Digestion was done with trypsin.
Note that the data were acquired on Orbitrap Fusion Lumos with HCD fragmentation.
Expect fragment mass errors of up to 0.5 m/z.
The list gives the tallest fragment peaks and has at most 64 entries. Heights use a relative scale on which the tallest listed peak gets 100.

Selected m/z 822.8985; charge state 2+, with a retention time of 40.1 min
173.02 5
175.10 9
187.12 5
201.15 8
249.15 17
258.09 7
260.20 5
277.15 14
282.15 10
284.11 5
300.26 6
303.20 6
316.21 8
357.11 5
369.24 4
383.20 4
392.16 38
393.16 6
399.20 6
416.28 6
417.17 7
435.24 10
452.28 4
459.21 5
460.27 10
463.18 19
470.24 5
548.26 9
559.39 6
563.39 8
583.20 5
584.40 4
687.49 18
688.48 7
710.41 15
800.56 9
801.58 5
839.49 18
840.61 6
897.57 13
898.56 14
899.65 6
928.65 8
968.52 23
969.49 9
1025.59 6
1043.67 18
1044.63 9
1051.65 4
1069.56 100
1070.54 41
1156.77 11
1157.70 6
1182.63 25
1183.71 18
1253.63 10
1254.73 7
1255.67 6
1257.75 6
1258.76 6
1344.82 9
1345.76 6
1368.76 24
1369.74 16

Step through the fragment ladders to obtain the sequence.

Precursor m/z 822.8985 at 2+ works out to 1643.782 Da neutral mass.

y-ion series, C-terminus onward, starting at 19.018 (water plus a proton):
y1 175.10: +156.08 = R
y2 303.20: +128.10 = K/Q
y3 416.28: +113.08 = L/I
y4 563.39: +147.11 = F
y5 710.41: +147.02 = F
y6 839.49: +129.08 = E
y7 968.52: +129.03 = E
y8 1069.56: +101.04 = T
y9 1182.63: +113.07 = L/I
y10 1253.63: +71.00 = A
y11 1368.76: +115.13 = D
MH+ exceeds the last y ion by 276.03, corresponding to a gap that may be E + F, or E + M(+15.99), or L/I + Y (this step gives no order)

Start at 1.007 (a proton) and follow the b series from the N-terminus:
b2 277.15: +276.14 = a gap that may be E + F, or E + M(+15.99), or L/I + Y (this step gives no order)
b3 392.16: +115.01 = D
b4 463.18: +71.02 = A

The steps fix [gap 276.14]DALTEEFFL(K/Q)R, where a mass stands for residues that they leave open. L is written for L/I.

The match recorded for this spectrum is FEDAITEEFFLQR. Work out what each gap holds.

276.14 Da is FE, whose residues add up to 276.111.
The peptide's calculated mass is 1643.783 Da.

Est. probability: 99%
Interpreted peaks:
1069.56	y8
1070.54	y8 isotope
392.16	b3
1182.63	y9
1368.76	y11
968.52	y7
463.18	b4
1183.71	y9 isotope
839.49	y6
249.15	a2
1369.74	y11 isotope
710.41	y5
277.15	b2
435.24	a4
1253.63	y10
548.26	a5
175.10	y1
969.49	y7 isotope
563.39	y4
1254.73	y10 isotope
840.61	y6 isotope
416.28	y3
399.20	y3-NH3
303.20	y2
393.16	b3 isotope
1051.65	y8-H2O